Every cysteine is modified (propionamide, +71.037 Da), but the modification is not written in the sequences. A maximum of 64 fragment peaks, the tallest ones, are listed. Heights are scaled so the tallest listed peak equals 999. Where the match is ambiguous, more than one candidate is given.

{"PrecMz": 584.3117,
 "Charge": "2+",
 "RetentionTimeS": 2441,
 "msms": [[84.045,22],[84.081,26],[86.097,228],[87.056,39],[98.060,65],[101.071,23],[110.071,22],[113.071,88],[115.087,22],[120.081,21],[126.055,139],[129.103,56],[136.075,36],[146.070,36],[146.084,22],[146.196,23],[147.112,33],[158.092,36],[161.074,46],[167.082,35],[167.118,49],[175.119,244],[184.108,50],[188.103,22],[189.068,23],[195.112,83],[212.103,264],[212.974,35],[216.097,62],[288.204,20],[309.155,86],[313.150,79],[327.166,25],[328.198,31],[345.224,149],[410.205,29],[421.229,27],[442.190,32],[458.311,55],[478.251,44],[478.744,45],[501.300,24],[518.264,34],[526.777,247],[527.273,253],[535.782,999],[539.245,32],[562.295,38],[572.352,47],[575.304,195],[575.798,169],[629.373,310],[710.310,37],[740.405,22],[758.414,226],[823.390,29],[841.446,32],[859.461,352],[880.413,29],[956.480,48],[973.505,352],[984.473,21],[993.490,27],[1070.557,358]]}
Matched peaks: y1 = 175.119; y2 = 288.204; y3 = 345.224; y4 = 458.311; y5 = 572.352; y6 = 629.373; y7 = 758.414; y8 = 859.461; y9 = 973.505; y10 = 1070.557; y10^2 = 535.782; b2 = 195.112; b3 = 309.155; b4 = 410.205; b5 = 539.245; b7 = 710.310; b8 = 823.390; b9 = 880.413; b10 = 993.490; y1-NH3 = 158.092; y3-NH3 = 328.198; y7-H2O = 740.405; y8-H2O = 841.446; y8-H2O^2 = 421.229; y9-NH3 = 956.480; y9-H2O^2 = 478.251; y9-NH3^2 = 478.744; y10-H2O^2 = 526.777; y10-NH3^2 = 527.273; a2 = 167.118; prec-H2O^2 = 575.304; prec-NH3^2 = 575.798; PN-CO internal = 184.108; NT-CO internal = 188.103; PN internal = 212.103; NT internal = 216.097; PNT internal = 313.150; PNTE internal = 442.190; imm. E-H2O = 84.045; imm. L/I = 86.097; imm. N = 87.056
Best match: PPNTEGNIGIR
Match probability: 99%
Formula: C49H82N16O17
Precursor error: +3.8 ppm
Share of listed intensity explained: 86%
Cleavages seen: 10 of 10
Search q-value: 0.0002
From protein: Acyl-coenzyme A synthetase ACSM1, mitochondrial (ACSM1, Q9BEA2)
Location: 409-419
Cleavage: one end was not made by the enzyme
Residues whose order the peaks leave open: none

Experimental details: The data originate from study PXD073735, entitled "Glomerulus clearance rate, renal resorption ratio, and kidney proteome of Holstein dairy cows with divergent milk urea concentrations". The sample was sourced from Bos taurus. Sample details: strain: German Holstein; material: kidney cortex and medulla; medium: total mixed ration, 15% crude protein. Protease used: trypsin. For these measurements the instrument was Q Exactive HF.